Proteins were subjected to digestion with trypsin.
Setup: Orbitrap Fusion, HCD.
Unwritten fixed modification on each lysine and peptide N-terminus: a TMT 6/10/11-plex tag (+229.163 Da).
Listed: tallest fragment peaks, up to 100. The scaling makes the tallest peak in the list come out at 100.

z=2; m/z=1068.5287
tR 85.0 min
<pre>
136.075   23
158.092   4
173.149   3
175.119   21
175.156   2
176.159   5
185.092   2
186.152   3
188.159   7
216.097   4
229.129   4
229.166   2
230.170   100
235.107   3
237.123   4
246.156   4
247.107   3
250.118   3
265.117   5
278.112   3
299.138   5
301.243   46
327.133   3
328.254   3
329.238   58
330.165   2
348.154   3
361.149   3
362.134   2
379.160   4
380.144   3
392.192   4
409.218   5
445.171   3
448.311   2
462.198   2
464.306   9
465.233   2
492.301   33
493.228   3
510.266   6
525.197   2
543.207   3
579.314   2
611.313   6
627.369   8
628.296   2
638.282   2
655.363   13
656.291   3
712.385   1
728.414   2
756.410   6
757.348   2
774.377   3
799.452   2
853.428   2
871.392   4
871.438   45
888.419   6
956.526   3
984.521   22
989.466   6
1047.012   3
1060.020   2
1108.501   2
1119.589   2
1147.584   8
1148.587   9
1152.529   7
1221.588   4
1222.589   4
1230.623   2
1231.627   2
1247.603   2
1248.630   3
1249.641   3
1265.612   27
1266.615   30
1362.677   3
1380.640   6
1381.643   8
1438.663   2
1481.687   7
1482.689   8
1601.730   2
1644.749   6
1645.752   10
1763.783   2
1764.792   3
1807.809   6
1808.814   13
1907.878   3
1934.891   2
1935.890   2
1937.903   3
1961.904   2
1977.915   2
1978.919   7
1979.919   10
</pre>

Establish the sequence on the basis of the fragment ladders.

Precursor at m/z 1068.5287 and 2+, hence neutral mass 2135.043 Da.

In the y series, reading runs from the C-terminus and begins at water plus a proton (19.018):
y1 175.119: +156.101 = R
y2 246.156: +71.037 = A
y3 409.218: +163.062 = Y
y4 510.266: +101.048 = T
y5 611.313: +101.047 = T
y6 774.377: +163.064 = Y
y7 888.419: +114.042 = N
y8 989.466: +101.047 = T
y9 1152.529: +163.063 = Y
y10 1265.612: +113.083 = L/I
y11 1380.640: +115.028 = D
y12 1481.687: +101.047 = T
y13 1644.749: +163.062 = Y
y14 1807.809: +163.060 = Y
Beyond the last y ion, up to the whole peptide (MH+): 328.24 = V with the terminal +229.16

Series: b; read from: N-terminus; start: a proton (1.007):
b1 329.238: +328.231 = V with the terminal +229.16
b2 492.301: +163.063 = Y
b3 655.363: +163.062 = Y
b4 756.410: +101.047 = T
b5 871.438: +115.028 = D
b6 984.521: +113.083 = L/I
b7 1147.584: +163.063 = Y
b8 1248.630: +101.046 = T
b9 1362.677: +114.047 = N

The sequence assigned to this spectrum is VYYTDLYTNYTTYAR, and its computed mass is 2135.041 Da. Caveat: nothing in these steps tells L from I.

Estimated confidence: secure, 99%
Matched peaks:
175.119 → y(1)
246.156 → y(2)
409.218 → y(3)
510.266 → y(4)
611.313 → y(5)
774.377 → y(6)
888.419 → y(7)
989.466 → y(8)
1152.529 → y(9)
1265.612 → y(10)
1380.640 → y(11)
1481.687 → y(12)
1644.749 → y(13)
1807.809 → y(14)
329.238 → b(1)
492.301 → b(2)
655.363 → b(3)
756.410 → b(4)
871.438 → b(5)
984.521 → b(6)
1147.584 → b(7)
1248.630 → b(8)
1362.677 → b(9)
158.092 → y(1)-NH3
229.129 → y(2)-NH3
392.192 → y(3)-NH3
757.348 → y(6)-NH3
871.392 → y(7)-NH3
1247.603 → y(10)-H2O
853.428 → b(5)-H2O
1230.623 → b(8)-H2O
301.243 → a(1)
464.306 → a(2)
627.369 → a(3)
728.414 → a(4)
956.526 → a(6)
1119.589 → a(7)
1060.020 → parent-NH3^2
216.097 → internal TN
235.107 → internal YA
237.123 → internal YT-CO
247.107 → internal YT-H2O
250.118 → internal NY-CO
265.117 → internal YT
278.112 → internal NY
299.138 → internal YY-CO
327.133 → internal YY
330.165 → internal TDL
361.149 → internal YTN-H2O
362.134 → internal YTD-H2O
379.160 → internal YTN
380.144 → internal YTD
493.228 → internal YTDL
543.207 → internal YYTD
136.075 → Imm-Y
230.170 → tag ion
1148.587 → b(7) 13C
1231.627 → b(8)-H2O 13C
1249.641 → b(8) 13C
1266.615 → y(10) 13C
1381.643 → y(11) 13C
1482.689 → y(12) 13C
1645.752 → y(13) 13C
1808.814 → y(14) 13C